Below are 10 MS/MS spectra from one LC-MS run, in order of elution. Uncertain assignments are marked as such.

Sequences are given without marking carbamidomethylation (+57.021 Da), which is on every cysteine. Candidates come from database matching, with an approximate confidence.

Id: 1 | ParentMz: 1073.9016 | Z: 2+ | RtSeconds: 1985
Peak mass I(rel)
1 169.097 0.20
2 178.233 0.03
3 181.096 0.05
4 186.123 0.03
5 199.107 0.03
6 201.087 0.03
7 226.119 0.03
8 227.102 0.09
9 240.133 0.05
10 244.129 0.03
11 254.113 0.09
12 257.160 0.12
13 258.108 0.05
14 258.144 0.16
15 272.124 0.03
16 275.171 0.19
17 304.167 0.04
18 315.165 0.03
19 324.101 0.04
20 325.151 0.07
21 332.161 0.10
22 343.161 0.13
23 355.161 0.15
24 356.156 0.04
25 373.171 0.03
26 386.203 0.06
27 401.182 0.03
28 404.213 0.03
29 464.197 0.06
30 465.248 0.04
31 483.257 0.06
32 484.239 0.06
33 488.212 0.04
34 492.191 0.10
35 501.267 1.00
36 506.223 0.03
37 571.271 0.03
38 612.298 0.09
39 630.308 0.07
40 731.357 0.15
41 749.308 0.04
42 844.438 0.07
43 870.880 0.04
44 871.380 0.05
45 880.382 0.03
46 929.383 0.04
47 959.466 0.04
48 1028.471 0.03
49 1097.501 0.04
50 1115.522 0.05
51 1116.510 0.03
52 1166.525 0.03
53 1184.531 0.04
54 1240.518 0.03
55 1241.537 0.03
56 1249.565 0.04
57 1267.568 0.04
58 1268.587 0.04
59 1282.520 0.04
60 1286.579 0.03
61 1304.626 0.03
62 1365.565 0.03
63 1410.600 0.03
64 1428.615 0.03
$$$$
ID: SSPAYCTS[Phospho]SS[Phospho]DITEPEQK (confidence 50%) / SSPAYCTS[Phospho]S[Phospho]SDITEPEQK (confidence 30%) / SSPAYCT[Phospho]SSS[Phospho]DITEPEQK (confidence 10%)
Too few site-determining ions to place the modification firmly.
Neutral mass: 2145.789 Da
Peak identities (best match): y2 = 275.171, y3 = 404.213, y4 = 501.267, y5 = 630.308, y6 = 731.357, y7 = 844.438, y8 = 959.466, b3 = 272.124, b4 = 343.161, b5 = 506.223, y2-H2O = 257.160, y2-NH3 = 258.144, y3-H2O = 386.203, y4-H2O = 483.257, y4-NH3 = 484.239, y5-H2O = 612.298, y10-H3PO4 = 1115.522, y11-H3PO4 = 1282.520, b3-H2O = 254.113, b4-H2O = 325.151, b5-H2O = 488.212, a3 = 244.129, a4 = 315.165, internal PA = 169.097, internal EP-CO = 199.107, internal EP = 227.102, internal EQ = 258.108, internal YC = 324.101, internal PAY = 332.161, internal PEQ = 355.161, internal PAYC = 492.191

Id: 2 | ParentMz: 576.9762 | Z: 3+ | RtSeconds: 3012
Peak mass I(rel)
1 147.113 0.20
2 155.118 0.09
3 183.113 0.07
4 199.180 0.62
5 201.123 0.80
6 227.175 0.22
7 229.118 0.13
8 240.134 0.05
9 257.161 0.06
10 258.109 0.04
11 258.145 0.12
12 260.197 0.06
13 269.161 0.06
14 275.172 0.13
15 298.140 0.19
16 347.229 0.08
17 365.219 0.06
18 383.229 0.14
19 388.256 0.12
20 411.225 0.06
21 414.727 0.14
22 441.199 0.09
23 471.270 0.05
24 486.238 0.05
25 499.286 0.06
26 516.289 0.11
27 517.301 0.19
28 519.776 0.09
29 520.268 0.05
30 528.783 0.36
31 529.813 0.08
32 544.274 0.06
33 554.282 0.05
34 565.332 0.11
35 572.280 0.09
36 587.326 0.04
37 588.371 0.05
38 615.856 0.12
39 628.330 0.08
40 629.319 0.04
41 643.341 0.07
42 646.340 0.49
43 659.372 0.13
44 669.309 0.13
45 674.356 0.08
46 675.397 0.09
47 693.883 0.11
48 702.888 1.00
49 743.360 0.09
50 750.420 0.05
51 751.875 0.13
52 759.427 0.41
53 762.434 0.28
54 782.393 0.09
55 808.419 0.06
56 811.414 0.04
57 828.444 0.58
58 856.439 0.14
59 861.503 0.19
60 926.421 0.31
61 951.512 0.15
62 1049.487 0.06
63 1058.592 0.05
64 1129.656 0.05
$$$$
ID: ILSSTAS[Phospho]KVSSAGLSLK (confidence 98%)
Mods: phosphorylation on S7; Chemical formula: C71H130N19O28P; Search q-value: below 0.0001; Neutral mass: 1727.907 Da
Peak identities: y1 = 147.113, y2 = 260.197, y3 = 347.229, y6 = 588.371, y7 = 675.397, y8 = 762.434, y9 = 861.503, y15++ = 751.875, y16++ = 808.419, b2 = 227.175, y11-H3PO4++ = 529.813, y12-H3PO4 = 1129.656, y12-H3PO4++ = 565.332, y13-H3PO4++ = 615.856, y14-H3PO4++ = 659.372, y15-H3PO4++ = 702.888, y15-NH3++ = 743.360, y16-H3PO4++ = 759.427, b4-H2O = 383.229, a2 = 199.180, internal LS-H2O = 183.113, internal LS = 201.123, internal GLS-H2O = 240.134, internal GLS = 258.145

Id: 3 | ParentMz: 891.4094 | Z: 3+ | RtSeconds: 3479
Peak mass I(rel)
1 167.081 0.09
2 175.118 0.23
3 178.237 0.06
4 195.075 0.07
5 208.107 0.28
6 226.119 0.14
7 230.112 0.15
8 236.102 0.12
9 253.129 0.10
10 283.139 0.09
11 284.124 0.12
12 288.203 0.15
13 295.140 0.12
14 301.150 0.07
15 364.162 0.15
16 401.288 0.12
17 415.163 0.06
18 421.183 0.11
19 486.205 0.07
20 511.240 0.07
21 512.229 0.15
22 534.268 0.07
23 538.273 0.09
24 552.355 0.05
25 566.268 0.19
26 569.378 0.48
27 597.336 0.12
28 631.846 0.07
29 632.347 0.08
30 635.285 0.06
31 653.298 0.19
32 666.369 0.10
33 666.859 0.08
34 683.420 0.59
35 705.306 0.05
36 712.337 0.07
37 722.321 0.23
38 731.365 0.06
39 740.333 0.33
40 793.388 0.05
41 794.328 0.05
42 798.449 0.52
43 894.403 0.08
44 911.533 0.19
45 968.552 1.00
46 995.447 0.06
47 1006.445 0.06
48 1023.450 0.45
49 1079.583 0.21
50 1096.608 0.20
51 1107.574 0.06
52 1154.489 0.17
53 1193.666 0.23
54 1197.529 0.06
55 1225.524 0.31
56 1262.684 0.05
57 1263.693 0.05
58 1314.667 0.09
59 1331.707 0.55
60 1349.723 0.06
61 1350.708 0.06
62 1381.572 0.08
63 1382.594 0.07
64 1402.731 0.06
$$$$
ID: TQAQHSSPGEMASS[Phospho]PQGLDNPALLR (confidence 95%)
Mods: phosphorylation on S14; Chemical formula: C107H175N34O42PS; Neutral mass: 2671.206 Da
Peak identities: y1 = 175.118, y2 = 288.203, y3 = 401.288, y5 = 569.378, y6 = 683.420, y7 = 798.449, y8 = 911.533, y9 = 968.552, y10 = 1096.608, y11 = 1193.666, y11++ = 597.336, b2 = 230.112, b3 = 301.150, b5 = 566.268, b6 = 653.298, b7 = 740.333, b9 = 894.403, b10 = 1023.450, b10++ = 512.229, b11 = 1154.489, b12 = 1225.524, y5-NH3 = 552.355, y10-NH3 = 1079.583, y12-H3PO4 = 1262.684, y12-H3PO4++ = 631.846, y13-H3PO4 = 1349.723, b3-H2O = 283.139, b3-NH3 = 284.124, b6-H2O = 635.285, b7-H2O = 722.321, b14-H3PO4 = 1381.572, a5 = 538.273, a7 = 712.337, a12 = 1197.529, internal PQ = 226.119, internal PGEM = 415.163, internal PGEMA = 486.205, y12-H3PO4++ iso1 = 632.347, y12-H3PO4 iso1 = 1263.693

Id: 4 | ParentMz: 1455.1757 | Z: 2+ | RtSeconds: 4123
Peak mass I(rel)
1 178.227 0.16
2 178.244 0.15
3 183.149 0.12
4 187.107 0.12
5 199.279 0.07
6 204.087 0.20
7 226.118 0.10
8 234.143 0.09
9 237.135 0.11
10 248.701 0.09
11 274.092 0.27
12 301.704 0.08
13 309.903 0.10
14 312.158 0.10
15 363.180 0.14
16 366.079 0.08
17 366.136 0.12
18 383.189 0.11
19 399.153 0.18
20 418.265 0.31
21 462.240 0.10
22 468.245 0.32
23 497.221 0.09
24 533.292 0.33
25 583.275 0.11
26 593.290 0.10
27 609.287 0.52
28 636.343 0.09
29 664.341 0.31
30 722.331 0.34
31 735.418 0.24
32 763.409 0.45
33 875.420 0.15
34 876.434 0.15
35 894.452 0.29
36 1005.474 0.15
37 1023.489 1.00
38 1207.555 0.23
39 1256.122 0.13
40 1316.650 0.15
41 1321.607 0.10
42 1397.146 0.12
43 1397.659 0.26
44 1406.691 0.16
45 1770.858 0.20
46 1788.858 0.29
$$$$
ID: TSLPQHVMEPPVGAAAAGTSGS[Phospho]SLDSFSK (confidence 25%) / TSLPQHVMEPPVGAAAAGTS[Phospho]GSSLDSFSK (confidence 25%) / TSLPQHVMEPPVGAAAAGTSGSS[Phospho]LDSFSK (confidence 25%) / TSLPQHVMEPPVGAAAAGT[Phospho]SGSSLDSFSK (confidence 10%)
Too few site-determining ions to place the modification firmly.
Neutral mass: 2908.337 Da
Peak identities (best match): y2 = 234.143, y4 = 468.245, y5 = 583.275, b6 = 664.341, b7 = 763.409, b8 = 894.452, b9 = 1023.489, b12 = 1316.650, y20-H3PO4 = 1788.858, b8-H2O = 876.434, b9-H2O = 1005.474, a6 = 636.343, a7 = 735.418, internal PQH = 363.180, internal PQHVM = 593.290, internal PQHVME = 722.331

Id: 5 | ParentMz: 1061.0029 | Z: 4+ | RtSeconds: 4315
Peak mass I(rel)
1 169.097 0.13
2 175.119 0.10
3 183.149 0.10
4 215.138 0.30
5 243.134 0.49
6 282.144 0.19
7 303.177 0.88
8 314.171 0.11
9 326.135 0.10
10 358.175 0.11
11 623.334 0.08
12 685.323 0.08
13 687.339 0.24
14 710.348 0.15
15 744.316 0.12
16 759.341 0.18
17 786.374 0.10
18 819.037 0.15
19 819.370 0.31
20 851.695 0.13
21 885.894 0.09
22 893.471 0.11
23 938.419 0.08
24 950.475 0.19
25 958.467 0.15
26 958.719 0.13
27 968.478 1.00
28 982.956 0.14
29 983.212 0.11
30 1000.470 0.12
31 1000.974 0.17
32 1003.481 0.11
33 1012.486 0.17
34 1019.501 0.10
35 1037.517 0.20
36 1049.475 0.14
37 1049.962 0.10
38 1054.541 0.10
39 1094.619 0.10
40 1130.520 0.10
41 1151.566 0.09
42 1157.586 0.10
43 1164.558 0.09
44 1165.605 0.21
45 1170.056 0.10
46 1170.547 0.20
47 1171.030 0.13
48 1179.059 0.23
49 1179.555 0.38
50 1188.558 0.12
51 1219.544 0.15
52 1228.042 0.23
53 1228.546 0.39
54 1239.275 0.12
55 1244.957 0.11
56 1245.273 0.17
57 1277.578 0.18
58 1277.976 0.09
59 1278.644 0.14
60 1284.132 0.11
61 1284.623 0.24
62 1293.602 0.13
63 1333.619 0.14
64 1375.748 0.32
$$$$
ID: LEAPPSPSLGSGLGSKPLPPYPTEPSS[Phospho]PERS[Phospho]PPSPATDQR (confidence 60%) / LEAPPSPSLGSGLGSKPLPPYPTEPS[Phospho]SPERS[Phospho]PPSPATDQR (confidence 15%) / LEAPPSPSLGSGLGSKPLPPYPTEPSS[Phospho]PERSPPS[Phospho]PATDQR (confidence 5%)
Too few site-determining ions to place the modification firmly.
Neutral mass: 4239.982 Da
Peak identities (best match): y1 = 175.119, y2 = 303.177, y6 = 687.339, y9 = 968.478, y13++ = 759.341, y22+++ = 851.695, y38+++ = 1333.619, y38++++ = 1000.470, b2 = 243.134, b3 = 314.171, y9-H2O = 950.475, y13-H3PO4++ = 710.348, y16-H3PO4++ = 885.894, y22-H3PO4++ = 1228.042, a2 = 215.138, internal AP = 169.097, internal PPS = 282.144, internal PPY = 358.175, y22-H3PO4++ iso1 = 1228.546

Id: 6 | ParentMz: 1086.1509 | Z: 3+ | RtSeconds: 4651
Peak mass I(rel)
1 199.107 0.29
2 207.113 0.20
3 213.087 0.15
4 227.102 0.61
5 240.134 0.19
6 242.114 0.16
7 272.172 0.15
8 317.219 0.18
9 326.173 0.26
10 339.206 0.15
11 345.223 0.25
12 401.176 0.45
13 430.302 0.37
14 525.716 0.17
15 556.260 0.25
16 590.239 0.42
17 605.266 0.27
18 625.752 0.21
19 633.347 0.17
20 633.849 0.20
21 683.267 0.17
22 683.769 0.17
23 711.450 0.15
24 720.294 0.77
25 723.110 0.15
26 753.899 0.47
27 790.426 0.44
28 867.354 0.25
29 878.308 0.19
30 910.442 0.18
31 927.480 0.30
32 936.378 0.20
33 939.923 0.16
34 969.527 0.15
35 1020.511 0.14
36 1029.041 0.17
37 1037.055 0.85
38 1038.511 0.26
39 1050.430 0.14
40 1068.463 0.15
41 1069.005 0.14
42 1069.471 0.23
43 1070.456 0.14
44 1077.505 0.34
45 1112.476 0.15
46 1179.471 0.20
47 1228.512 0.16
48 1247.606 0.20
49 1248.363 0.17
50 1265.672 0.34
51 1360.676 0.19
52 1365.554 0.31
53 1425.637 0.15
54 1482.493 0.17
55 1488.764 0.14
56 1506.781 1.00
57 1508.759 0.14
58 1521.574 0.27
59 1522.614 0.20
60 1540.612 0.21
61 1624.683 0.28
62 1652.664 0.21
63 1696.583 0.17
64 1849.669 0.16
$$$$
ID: REDGFDFS[Phospho]NEADSSIPGSPIQHGSTDLGIK (confidence 99%)
Mods: phosphorylation on S8; Chemical formula: C135H207N38O54P; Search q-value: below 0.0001; Neutral mass: 3255.431 Da
Peak identities: y3 = 317.219, y4 = 430.302, y8 = 790.426, y9 = 927.480, y12 = 1265.672, y12++ = 633.347, y15 = 1506.781, y15++ = 753.899, b3 = 401.176, b5 = 605.266, b6 = 720.294, b7 = 867.354, y10-NH3 = 1038.511, y15-H2O = 1488.764, b8-H3PO4 = 936.378, b9-H3PO4 = 1050.430, b9-H3PO4++ = 525.716, b10-H3PO4 = 1179.471, b10-H3PO4++ = 590.239, b11-H3PO4++ = 625.752, b12-H3PO4 = 1365.554, b12-H3PO4++ = 683.267, b15-H3PO4 = 1652.664, internal PGS = 242.114, y12++ iso1 = 633.849, b12-H3PO4++ iso1 = 683.769

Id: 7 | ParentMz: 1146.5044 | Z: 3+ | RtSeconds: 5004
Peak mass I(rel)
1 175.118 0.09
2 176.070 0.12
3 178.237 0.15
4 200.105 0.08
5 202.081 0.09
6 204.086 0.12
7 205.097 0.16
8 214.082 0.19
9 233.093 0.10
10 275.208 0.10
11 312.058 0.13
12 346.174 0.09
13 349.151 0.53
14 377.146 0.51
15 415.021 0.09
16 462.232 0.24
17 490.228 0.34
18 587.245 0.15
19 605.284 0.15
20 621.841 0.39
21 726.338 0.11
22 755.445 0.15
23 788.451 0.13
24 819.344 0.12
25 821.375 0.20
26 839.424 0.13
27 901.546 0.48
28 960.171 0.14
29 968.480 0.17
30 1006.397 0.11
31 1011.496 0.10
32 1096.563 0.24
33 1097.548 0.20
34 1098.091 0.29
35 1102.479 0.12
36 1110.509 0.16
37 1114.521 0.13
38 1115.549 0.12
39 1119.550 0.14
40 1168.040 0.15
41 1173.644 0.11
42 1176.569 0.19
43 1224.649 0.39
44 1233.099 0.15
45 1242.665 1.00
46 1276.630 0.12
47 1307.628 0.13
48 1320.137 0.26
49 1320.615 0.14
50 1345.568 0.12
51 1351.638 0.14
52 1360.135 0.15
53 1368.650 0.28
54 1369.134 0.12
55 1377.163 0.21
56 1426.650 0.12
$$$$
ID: SGS[Phospho]YLNSSINSAWS[Phospho]EHSLDPEDIRDELKK (confidence 20%) / SGS[Phospho]YLNSSINS[Phospho]AWSEHSLDPEDIRDELKK (confidence 15%) / SGS[Phospho]YLNSSINSAWSEHS[Phospho]LDPEDIRDELKK (confidence 15%) / S[Phospho]GSYLNSSINSAWS[Phospho]EHSLDPEDIRDELKK (confidence 10%)
Too few site-determining ions to place the modification firmly.
Neutral mass: 3436.491 Da
Peak identities (best match): y2 = 275.208, y6 = 788.451, y7 = 901.546, y10 = 1242.665, y10++ = 621.841, y19++ = 1168.040, y23++ = 1368.650, b3 = 312.058, y10-H2O = 1224.649, y14-NH3++ = 839.424, y23-NH3++ = 1360.135, b3-H3PO4 = 214.082, b4-H3PO4 = 377.146, b5-H3PO4 = 490.228, internal NS = 202.081, internal PEDIRD = 726.338

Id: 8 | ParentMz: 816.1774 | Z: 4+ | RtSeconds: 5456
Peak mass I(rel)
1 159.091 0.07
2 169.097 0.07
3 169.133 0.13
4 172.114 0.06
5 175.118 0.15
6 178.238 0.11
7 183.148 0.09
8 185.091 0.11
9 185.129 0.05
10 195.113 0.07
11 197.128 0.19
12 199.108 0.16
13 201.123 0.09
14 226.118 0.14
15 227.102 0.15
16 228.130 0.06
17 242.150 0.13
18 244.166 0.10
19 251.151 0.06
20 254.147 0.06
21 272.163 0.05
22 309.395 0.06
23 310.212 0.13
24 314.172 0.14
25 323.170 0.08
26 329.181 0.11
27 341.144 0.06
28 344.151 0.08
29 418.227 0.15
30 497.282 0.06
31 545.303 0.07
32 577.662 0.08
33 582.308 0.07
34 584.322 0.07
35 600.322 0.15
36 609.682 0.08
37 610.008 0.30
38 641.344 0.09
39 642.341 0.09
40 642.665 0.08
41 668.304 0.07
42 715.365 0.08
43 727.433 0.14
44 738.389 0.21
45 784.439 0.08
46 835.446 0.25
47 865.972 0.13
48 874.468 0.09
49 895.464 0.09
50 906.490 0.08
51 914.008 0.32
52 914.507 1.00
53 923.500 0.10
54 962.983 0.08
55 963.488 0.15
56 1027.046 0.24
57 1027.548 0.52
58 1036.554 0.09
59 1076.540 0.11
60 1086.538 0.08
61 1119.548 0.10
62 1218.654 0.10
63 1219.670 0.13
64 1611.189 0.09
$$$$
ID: GALSPVLMLSAAPEPPPRPPPALS[Phospho]PPGPGSAPR (confidence 90%)
Mods: phosphorylation on S24; Chemical formula: C144H234N39O43PS; Neutral mass: 3260.680 Da
Peak identities: y1 = 175.118, y6 = 584.322, y7 = 641.344, y8 = 738.389, y9 = 835.446, y9++ = 418.227, y19++ = 962.983, y19+++ = 642.341, b3 = 242.150, b4 = 329.181, y19-H3PO4++ = 914.008, y21-H3PO4++ = 1027.046, internal ALS = 272.163, internal PVL = 310.212, y19++ iso1 = 963.488, y21-H3PO4++ iso1 = 1027.548

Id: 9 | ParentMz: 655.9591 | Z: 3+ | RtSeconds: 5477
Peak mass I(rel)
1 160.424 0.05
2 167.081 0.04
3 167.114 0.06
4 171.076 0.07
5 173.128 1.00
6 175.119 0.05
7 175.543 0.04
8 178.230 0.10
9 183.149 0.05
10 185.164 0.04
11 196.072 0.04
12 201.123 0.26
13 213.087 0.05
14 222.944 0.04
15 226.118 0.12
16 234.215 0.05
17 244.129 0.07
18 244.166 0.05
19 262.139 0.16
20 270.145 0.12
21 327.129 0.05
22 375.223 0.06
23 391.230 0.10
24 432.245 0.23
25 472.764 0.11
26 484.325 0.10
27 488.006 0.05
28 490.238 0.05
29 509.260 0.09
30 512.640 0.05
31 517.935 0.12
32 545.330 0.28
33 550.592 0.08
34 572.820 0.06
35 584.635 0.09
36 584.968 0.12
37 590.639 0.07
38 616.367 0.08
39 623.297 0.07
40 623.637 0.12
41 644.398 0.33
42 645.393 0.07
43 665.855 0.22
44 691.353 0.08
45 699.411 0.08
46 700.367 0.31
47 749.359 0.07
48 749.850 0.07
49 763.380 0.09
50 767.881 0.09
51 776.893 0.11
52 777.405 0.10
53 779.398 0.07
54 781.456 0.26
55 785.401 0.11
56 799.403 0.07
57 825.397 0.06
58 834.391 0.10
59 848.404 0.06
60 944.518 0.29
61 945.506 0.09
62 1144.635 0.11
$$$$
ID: SLS[Phospho]TS[Phospho]GESLYHVLGLDK (confidence 85%) / SLST[Phospho]S[Phospho]GESLYHVLGLDK (confidence 10%)
Too few site-determining ions to place the modification firmly.
Mods: phosphorylation on S3 and phosphorylation on S5; Chemical formula: C79H130N20O34P2; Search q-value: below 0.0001; Neutral mass: 1964.855 Da
Peak identities (best match): y2 = 262.139, y3 = 375.223, y4 = 432.245, y5 = 545.330, y6 = 644.398, y7 = 781.456, y7++ = 391.230, y8 = 944.518, y8++ = 472.764, y10 = 1144.635, y10++ = 572.820, y12++ = 665.855, y13++ = 749.359, b2 = 201.123, y2-H2O = 244.129, y13-H3PO4++ = 700.367, y15-H3PO4++ = 834.391, b3-H3PO4 = 270.145, a2 = 173.128, p-H3PO4+++ = 623.297, p-H3PO4+++ iso1 = 623.637

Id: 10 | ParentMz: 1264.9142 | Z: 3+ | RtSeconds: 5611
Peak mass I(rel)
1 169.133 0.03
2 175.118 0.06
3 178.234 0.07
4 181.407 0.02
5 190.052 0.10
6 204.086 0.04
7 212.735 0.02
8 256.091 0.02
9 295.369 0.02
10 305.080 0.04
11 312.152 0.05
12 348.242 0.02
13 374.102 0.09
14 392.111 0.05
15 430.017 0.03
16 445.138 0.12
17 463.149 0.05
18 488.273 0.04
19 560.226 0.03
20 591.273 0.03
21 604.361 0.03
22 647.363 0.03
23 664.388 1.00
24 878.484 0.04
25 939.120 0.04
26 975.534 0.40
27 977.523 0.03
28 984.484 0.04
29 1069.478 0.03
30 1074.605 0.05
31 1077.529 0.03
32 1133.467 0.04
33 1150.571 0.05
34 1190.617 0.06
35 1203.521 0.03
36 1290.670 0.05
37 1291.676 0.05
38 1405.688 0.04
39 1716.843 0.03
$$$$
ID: [Acetyl]-M[Oxidation]DSASQDINLNS[Phospho]PNKGVLSDFMTDVPVDPGVVHR (confidence 60%) / [Acetyl]-M[Oxidation]DSASQDINLNSPNKGVLS[Phospho]DFMTDVPVDPGVVHR (confidence 25%)
Too few site-determining ions to place the modification firmly.
Neutral mass: 3791.721 Da
Peak identities (best match): y1 = 175.118, y6 = 664.388, y8 = 878.484, y9 = 975.534, y9++ = 488.273, y10 = 1074.605, y12 = 1290.670, b1 = 190.052, b2 = 305.080, b3 = 392.111, b4 = 463.149, b10 = 1133.467, y6-NH3 = 647.363, b3-H2O = 374.102, b4-H2O = 445.138, b10-CH4SO = 1069.478, internal DVP = 312.152, y12 iso1 = 1291.676

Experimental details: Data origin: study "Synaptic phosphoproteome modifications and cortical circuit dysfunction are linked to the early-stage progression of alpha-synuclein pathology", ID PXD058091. Origin (species): Mus musculus. Sample conditions: strain: C57; material: sensorimotor cortex homogenate; treatment: alpha-synuclein preformed fibrils; time: 3 months post-injection; extract: phosphopeptide enrichment (PolyMAC). Digested with trypsin. Data were collected with HCD fragmentation on Orbitrap Fusion Lumos.